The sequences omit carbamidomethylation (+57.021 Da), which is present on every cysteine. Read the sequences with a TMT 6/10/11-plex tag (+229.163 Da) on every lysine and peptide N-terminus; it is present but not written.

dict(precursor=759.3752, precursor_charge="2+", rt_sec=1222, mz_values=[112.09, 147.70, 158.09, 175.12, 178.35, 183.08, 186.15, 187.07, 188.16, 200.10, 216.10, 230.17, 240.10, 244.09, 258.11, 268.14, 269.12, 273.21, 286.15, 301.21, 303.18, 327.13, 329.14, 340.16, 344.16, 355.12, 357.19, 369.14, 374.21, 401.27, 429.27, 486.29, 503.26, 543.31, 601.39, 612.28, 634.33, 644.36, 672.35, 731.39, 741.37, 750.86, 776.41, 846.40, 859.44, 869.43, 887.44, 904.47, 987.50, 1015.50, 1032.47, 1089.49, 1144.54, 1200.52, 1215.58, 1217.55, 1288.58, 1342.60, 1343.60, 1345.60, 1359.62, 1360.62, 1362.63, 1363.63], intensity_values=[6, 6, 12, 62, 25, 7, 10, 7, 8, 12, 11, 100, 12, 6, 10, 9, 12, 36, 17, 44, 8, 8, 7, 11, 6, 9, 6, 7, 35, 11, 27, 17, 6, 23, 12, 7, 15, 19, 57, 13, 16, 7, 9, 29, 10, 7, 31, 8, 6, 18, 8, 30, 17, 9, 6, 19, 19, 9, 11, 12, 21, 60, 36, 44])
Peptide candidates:
1. AQGGESQQEAQR	0.99
Formula: C57[13C]4H101N20[15N]O24 | Calculated monoisotopic mass: 1516.7433 Da | Protein: Nuclear mitotic apparatus protein 1 (NUMA1, Q14980) | Residues: 1577-1588 | Species: Homo sapiens
Assignments: 230.17: whole tag | 175.12: y1 | 672.35: b5 | 301.21: b1 | 273.21: a1 | 374.21: y3 | 887.44: b7 | 1089.49: y10 | 846.40: y7 | 429.27: b2 | 543.31: b4 | 1217.55: y11 | 644.36: a5 | 1015.50: b8 | 286.15: y2-NH3 | 486.29: b3 | 1144.54: b9 | 741.37: b6-H2O | 240.10: int. QE-H2O | 200.10: int. AQ | 158.09: y1-NH3 | 216.10: int. SQ | 401.27: a2 | 859.44: a7 | 258.11: int. QE | 1200.52: y11-NH3 | 303.18: y2 | 1032.47: y9 | 187.07: int. GE | 869.43: b7-H2O | 750.86: precursor-NH3(2+) | 329.14: int. QEA | 1215.58: b10 | 357.19: y3-NH3 | 344.16: int. SQQ | 987.50: a8 | 244.09: int. GGE | 112.09: Imm-R-NH3 | 503.26: y4

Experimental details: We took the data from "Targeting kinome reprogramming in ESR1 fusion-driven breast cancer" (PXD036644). Species in the dataset: Homo sapiens and Mus musculus. Sample details: material: patient-derived xenograft tumor; clinical group: ER-positive breast cancer; fraction: 04. Peptides were produced with trypsin as the protease. Acquisition: HCD on LTQ Orbitrap.